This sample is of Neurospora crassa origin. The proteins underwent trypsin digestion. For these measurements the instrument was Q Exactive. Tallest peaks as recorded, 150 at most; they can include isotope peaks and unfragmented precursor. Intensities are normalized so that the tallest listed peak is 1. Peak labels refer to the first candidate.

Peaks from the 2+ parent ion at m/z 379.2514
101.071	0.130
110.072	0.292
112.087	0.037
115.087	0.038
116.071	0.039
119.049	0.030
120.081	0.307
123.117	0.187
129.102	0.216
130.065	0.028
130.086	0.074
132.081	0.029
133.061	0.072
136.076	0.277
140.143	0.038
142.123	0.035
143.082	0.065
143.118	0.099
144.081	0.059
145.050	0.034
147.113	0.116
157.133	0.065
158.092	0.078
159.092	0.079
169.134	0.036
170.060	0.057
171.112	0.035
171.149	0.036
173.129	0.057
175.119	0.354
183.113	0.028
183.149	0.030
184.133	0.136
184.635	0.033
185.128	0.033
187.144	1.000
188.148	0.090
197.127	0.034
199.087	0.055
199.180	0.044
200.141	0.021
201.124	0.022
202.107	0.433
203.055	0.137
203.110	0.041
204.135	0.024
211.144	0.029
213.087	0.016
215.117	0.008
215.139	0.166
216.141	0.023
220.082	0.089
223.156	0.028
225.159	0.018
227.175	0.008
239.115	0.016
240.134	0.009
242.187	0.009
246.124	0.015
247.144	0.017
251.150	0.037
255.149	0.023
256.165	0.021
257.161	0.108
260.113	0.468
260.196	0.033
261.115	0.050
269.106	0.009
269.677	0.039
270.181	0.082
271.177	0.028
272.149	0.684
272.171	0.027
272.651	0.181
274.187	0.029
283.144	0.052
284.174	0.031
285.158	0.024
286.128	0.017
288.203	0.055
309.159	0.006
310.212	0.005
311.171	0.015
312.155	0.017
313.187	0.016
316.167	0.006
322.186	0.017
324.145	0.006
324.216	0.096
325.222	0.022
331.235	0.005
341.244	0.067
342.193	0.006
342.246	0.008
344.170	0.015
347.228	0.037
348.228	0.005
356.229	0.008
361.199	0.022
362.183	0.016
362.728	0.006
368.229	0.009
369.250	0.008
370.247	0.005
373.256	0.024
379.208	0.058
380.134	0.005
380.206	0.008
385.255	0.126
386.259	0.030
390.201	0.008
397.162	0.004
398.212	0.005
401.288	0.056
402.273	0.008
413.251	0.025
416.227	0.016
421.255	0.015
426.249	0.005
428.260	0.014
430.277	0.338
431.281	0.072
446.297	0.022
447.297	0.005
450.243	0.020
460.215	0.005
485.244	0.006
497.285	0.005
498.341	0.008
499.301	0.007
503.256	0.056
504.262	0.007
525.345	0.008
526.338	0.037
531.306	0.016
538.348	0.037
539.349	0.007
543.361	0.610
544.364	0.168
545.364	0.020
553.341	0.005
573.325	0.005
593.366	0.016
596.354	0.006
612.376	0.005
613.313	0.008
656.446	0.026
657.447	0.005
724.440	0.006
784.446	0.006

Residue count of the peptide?
7 residues.

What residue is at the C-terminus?
Arginine [R].

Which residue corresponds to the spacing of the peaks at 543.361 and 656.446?
With a residue mass of 113.084, leucine or isoleucine (L/I) matches the gap of 113.085.

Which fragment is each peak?
y1	175.119
y2	274.187
y3	373.256
y4	430.277
y5	543.361
y6	656.446
b2	215.139
y1-NH3	158.092
y2-NH3	257.161
y3-NH3	356.229
y4-NH3	413.251
y5-NH3	526.338
b2-H2O	197.127
b3-H2O	310.212
a2	187.144
precursor-H2O++	370.247
internal-GVV	256.165
internal-LGV	270.181
internal-LGVV	369.250
Imm-R-NH3	112.087
a2 13C	188.148
b2 13C	216.141
y4 13C	431.281
y5 13C	544.364
y5 13C2	545.364
y6 13C	657.447

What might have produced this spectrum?
TLLGVVR
Assignment confidence: 0.99